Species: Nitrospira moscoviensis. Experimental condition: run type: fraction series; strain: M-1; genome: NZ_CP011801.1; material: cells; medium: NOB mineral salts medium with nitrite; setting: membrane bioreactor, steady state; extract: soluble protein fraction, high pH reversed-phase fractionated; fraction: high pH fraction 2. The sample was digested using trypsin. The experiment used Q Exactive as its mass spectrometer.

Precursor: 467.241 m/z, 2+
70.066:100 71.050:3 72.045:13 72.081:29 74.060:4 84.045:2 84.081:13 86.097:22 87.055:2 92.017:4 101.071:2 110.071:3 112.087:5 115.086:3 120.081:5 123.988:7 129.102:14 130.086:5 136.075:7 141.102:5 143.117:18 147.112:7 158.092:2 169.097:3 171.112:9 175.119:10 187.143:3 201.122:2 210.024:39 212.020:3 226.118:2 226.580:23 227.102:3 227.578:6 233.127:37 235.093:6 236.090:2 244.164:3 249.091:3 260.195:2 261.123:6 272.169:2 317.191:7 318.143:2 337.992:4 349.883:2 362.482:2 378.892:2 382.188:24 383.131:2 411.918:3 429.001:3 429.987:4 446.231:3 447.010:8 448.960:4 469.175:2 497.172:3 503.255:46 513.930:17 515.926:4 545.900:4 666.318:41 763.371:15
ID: VAPYGEAAR
Probability: 0.99
PTMs: none | Chemical formula: C41H64N12O13 | Share of listed intensity explained: 58% | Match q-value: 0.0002 | Neutral mass: 932.467 Da | Order taken from the database: V1-A2
Ions assigned:
mz,ion
175.119,y1+
317.191,y3+
446.231,y4+
503.255,y5+
666.318,y6+
763.371,y7+
382.188,y7++
171.112,b2+
158.092,y1-NH3+
143.117,a2+
141.102,internal-AP-CO
169.097,internal-AP
233.127,internal-PY-CO
261.123,internal-PY
318.143,internal-PYG
70.066,immonium P
72.081,immonium V
84.045,immonium E-H2O
112.087,immonium R-NH3
136.075,immonium Y